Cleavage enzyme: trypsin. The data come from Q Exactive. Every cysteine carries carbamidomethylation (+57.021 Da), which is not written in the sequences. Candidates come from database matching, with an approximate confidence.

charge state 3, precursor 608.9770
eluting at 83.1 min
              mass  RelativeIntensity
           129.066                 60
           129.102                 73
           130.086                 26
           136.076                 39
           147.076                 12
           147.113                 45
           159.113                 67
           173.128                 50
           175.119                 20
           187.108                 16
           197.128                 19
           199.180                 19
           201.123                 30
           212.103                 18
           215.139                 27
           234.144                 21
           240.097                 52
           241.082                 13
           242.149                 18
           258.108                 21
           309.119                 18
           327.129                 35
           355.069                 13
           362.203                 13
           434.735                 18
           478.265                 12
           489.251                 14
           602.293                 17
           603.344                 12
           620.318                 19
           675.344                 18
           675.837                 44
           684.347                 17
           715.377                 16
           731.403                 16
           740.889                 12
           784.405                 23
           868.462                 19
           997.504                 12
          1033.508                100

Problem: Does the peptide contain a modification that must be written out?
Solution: No.

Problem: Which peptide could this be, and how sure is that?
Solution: EQSLQELEHQLQQSK
Chance of being right: 0.99

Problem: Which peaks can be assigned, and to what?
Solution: 129.102 y1-H2O; 130.086 y1-NH3; 147.113 y1; 234.144 y2; 240.097 b2-H2O; 241.082 b2-NH3; 258.108 b2; 327.129 b3-H2O; 362.203 y3; 434.735 y7++; 603.344 y5; 620.318 y10++; 675.344 y11-H2O++; 675.837 y11-NH3++; 684.347 y11++; 731.403 y6; 740.889 y12++; 784.405 y13++; 868.462 y7; 997.504 y8

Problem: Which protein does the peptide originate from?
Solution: Golgin A4 (GOLGA4, A0A671YR02), residues 894 to 908.

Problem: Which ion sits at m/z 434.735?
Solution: m/z 434.735 represents y7++, namely the last 7 residues (HQLQQSK), charge 2+.

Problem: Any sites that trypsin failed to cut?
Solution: None were missed.

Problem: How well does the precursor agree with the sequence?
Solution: Calculated m/z: 608.9744; error: +4.3 ppm.